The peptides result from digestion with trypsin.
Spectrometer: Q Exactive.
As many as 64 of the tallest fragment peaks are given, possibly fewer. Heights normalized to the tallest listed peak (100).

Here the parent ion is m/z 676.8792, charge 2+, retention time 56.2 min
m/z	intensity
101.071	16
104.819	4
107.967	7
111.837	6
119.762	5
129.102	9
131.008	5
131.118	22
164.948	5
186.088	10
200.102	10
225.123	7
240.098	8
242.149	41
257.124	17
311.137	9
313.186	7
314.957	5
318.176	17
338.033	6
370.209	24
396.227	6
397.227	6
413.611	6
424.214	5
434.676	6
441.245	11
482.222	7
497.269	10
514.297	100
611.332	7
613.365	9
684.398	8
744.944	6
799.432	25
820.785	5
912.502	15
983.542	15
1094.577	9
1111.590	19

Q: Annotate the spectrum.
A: 318.176: y3, 514.297: y5, 613.365: y6, 684.398: y7, 799.432: y8, 912.502: y9, 983.542: y10, 1111.590: y11, 242.149: b2, 370.209: b3, 441.245: b4, 129.102: y1-H2O, 497.269: y5-NH3, 1094.577: y11-NH3, 611.332: y12-H2O^2+, 225.123: b2-NH3, 424.214: b4-NH3, 200.102: internal-QA, 257.124: internal-QQ, 313.186: internal-QAI, 101.071: Q immonium

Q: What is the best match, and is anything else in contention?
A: IQQAIDAVPVGNK
Confidence: 99%

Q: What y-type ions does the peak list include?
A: y3, y5, y6, y7, y8, y9, y10 and y11.

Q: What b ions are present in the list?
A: b2, b3 and b4.